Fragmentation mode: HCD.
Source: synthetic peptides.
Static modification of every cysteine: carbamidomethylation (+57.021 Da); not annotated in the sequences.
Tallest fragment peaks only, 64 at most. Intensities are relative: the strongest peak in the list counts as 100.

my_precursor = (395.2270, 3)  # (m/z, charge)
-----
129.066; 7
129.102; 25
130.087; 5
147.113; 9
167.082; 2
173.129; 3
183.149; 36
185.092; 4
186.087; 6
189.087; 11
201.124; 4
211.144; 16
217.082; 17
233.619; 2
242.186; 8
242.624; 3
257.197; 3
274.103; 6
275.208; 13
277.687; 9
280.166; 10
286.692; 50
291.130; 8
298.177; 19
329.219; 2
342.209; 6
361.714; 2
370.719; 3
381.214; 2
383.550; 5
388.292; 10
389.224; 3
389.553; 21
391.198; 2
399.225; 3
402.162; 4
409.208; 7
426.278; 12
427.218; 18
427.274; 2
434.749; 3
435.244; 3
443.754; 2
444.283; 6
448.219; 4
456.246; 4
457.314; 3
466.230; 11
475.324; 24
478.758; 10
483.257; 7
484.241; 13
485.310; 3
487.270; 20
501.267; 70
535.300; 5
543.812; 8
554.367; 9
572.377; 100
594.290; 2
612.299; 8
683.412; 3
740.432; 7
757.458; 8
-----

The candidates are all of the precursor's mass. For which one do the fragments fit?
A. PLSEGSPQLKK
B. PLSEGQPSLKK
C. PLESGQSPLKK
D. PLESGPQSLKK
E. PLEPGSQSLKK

PLSEGQPSLKK, option B.

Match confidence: almost certain
Assignments:
| m/z | ion |
|---|---|
| 572.377 | y5 |
| 286.692 | y5++ |
| 183.149 | a2 |
| 129.102 | y1-H2O |
| 475.324 | y4 |
| 389.553 | parent-NH3+++ |
| 487.270 | y9++ |
| 298.177 | b3 |
| 427.218 | b4 |
| 217.082 | int. SE |
| 211.144 | b2 |
| 484.241 | b5 |
| 275.208 | y2 |
| 189.087 | int. SE-CO |
| 466.230 | b5-H2O |
| 280.166 | b3-H2O |
| 388.292 | y3 |
| 478.758 | y9-NH3++ |
| 277.687 | y5-H2O++ |
| 554.367 | y5-H2O |
| 147.113 | y1 |
| 757.458 | y7 |
| 242.186 | int. LK |
| 612.299 | b6 |
| 543.812 | y10++ |
| 740.432 | y7-NH3 |
| 409.208 | b4-H2O |
| 342.209 | y6-NH3++ |
| 186.087 | int. GQ |
| 274.103 | int. SEG |
| 535.300 | y10-NH3++ |
| 130.087 | y1-NH3 |
| 185.092 | int. PS |
| 201.124 | int. LS |
| 456.246 | a5 |
| 402.162 | int. SEGQ |
| 173.129 | int. LS-CO |
| 389.224 | parent-H2O+++ |
| 457.314 | y4-H2O |
| 257.197 | y2-H2O |
| 434.749 | y8-H2O++ |
| 435.244 | y8-NH3++ |
| 683.412 | y6-NH3 |
| 370.719 | y7-NH3++ |
| 399.225 | a4 |
| 167.082 | int. PS-H2O |
| 329.219 | int. SLK |
| 443.754 | y8++ |
| 594.290 | b6-H2O |